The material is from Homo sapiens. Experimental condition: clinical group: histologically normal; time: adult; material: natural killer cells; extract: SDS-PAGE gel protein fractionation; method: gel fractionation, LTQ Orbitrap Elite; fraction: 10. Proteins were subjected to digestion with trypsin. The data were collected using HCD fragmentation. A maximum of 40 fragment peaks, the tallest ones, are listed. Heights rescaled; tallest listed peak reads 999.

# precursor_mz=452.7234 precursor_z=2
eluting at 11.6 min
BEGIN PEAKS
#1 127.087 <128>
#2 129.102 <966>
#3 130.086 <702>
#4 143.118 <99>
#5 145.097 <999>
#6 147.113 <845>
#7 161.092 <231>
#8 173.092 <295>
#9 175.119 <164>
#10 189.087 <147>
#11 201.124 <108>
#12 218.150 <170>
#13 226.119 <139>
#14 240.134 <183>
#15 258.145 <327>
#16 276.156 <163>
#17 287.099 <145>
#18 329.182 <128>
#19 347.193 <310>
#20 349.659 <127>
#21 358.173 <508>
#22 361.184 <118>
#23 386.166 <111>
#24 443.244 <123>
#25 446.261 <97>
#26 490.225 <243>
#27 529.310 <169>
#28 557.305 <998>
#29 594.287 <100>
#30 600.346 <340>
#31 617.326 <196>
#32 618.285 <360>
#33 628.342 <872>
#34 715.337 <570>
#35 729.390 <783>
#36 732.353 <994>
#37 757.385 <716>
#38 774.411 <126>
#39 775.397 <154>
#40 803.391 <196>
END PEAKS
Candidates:
1. TAN[Deamidated]GNVEAK	98%
Mods: deamidation on N3 | Elemental formula: C36H61N11O16 | Monoisotopic mass: 903.4298 Da | Mass error: +2.7 ppm | Bonds covered: 7 of 8 | Measured neutral mass: 903.432 Da
Labelled peaks: 145.097 (a2), 732.353 (y7), 129.102 (y1-18), 147.113 (y1), 130.086 (y1-17), 347.193 (y3), 173.092 (b2), 617.326 (y6), 803.391 (y8), 218.150 (y2), 287.099 (N[Deamidated]GN internal), 329.182 (y3-18), 386.166 (N[Deamidated]GNV internal), 201.124 (y2-17), 446.261 (y4)